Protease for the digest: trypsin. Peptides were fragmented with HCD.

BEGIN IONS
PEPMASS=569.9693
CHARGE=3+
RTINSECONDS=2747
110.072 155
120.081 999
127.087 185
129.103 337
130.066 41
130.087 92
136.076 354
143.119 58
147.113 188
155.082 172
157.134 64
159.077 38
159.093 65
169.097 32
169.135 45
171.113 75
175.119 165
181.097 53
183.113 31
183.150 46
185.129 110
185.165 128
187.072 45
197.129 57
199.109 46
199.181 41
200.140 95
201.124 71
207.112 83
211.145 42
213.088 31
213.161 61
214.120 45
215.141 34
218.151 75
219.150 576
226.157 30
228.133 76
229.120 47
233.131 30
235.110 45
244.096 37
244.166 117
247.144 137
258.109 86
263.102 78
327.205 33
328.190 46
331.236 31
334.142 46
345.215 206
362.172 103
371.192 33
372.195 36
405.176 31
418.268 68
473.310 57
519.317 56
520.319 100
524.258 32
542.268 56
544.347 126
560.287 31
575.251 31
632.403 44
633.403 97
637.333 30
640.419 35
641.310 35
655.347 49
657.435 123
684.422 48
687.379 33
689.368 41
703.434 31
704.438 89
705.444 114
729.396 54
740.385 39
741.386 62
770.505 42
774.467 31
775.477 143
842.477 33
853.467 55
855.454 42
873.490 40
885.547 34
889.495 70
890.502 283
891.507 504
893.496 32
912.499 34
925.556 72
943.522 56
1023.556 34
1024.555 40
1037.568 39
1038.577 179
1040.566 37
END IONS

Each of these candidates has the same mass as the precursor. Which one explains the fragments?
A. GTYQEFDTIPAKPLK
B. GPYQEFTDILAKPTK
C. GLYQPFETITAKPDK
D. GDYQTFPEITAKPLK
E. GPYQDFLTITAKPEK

Candidate B, GPYQEFTDILAKPTK.

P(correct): 99%
Matched peaks: 120.081 [immonium F]; 136.076 [immonium Y]; 129.103 [y1-H2O]; 345.215 [y3]; 147.113 [y1]; 127.087 [a2]; 155.082 [b2]; 544.347 [y5]; 657.435 [y6]; 130.087 [y1-NH3]; 473.310 [y4]; 328.190 [y3-NH3]; 770.505 [y7]; 885.547 [y8]; 327.205 [y3-H2O]; 687.379 [y12-NH3²⁺]; 405.176 [internal QEF]; 575.251 [b5]